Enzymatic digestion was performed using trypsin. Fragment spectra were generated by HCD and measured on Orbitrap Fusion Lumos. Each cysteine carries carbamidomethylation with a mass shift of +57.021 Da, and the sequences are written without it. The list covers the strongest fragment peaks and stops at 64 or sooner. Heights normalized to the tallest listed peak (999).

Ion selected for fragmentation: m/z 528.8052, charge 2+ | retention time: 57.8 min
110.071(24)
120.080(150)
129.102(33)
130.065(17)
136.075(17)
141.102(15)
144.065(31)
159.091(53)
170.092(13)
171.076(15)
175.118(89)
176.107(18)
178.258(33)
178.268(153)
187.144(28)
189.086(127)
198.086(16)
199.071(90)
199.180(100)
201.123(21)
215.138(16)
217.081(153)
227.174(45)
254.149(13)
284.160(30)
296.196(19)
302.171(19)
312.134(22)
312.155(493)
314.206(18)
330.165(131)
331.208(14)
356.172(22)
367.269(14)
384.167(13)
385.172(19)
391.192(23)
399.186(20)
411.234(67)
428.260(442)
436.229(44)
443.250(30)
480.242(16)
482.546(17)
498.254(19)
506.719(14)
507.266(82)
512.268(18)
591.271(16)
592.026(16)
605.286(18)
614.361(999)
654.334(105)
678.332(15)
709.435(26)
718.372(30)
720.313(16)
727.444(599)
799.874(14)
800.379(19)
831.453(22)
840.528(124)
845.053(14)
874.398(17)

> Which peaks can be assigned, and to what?
175.12 → y1
331.21 → y3
428.26 → y4
614.36 → y6
727.44 → y7
840.53 → y8
217.08 → b2
330.17 → b3
443.25 → b4
411.23 → y4-NH3
709.44 → y7-H2O
199.07 → b2-H2O
312.16 → b3-H2O
512.27 → b5-H2O
189.09 → a2
302.17 → a3
187.14 → internal-TL-CO
199.18 → internal-LL-CO
201.12 → internal-LS
215.14 → internal-TL
227.17 → internal-LL
254.15 → internal-VPG
284.16 → internal-SVP
296.20 → internal-LLS-H2O
314.21 → internal-LLS

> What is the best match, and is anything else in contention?
1) DTLLSVPGVR [near certain]

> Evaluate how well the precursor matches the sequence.
The error is -1.6 ppm relative to the theoretical m/z of 528.8060.

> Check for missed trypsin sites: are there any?
None present.